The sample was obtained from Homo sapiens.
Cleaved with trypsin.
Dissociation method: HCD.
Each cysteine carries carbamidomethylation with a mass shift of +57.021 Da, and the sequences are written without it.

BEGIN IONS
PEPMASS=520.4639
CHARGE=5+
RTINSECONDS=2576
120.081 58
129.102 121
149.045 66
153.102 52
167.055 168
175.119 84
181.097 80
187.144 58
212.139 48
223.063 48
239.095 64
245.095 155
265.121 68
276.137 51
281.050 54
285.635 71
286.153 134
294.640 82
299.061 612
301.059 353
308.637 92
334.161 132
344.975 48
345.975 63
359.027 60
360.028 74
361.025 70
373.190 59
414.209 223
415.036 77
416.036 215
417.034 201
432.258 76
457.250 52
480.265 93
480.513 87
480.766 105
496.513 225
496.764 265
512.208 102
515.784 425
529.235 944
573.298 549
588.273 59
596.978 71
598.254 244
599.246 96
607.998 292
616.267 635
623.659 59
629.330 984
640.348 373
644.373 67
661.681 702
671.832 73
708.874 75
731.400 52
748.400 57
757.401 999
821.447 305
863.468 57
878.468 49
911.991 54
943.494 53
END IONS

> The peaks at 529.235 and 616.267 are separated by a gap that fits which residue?
Between the peaks lies a gap of 87.032, matching serine (S), for which the residue mass is 87.032.

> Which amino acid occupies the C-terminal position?
Arginine (R).

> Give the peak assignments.
175.119 (y1) | 432.258 (y4) | 480.265 (y8++) | 515.784 (y9++) | 573.298 (y10++) | 708.874 (y13++) | 757.401 (y14++) | 821.447 (y15++) | 596.978 (y16+++) | 943.494 (y17++) | 629.330 (y17+++) | 661.681 (y18+++) | 286.153 (b2) | 414.209 (b3) | 529.235 (b4) | 265.121 (b4++) | 616.267 (b5) | 308.637 (b5++) | 748.400 (y14-H2O++) | 512.208 (b4-NH3) | 598.254 (b5-H2O) | 599.246 (b5-NH3) | 588.273 (a5) | 245.095 (int(PM(ox))) | 276.137 (int(M(ox)K)) | 373.190 (int(PM(ox)K)) | 480.766 (y8++ iso1)

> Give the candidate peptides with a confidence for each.
REQDSPPM(ox)KPSALDAIREETGVR (firm)

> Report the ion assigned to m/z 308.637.
The peak at m/z 308.637 comes from b5++, that is, the first 5 residues (REQDS), charge 2+.

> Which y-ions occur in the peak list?
y1, y4, y8, y9, y10, y13, y14, y15, y16, y17 and y18.

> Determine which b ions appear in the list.
b2, b3, b4 and b5.

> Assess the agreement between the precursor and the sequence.
From the calculated m/z, 520.4646, an error of -1.4 ppm follows.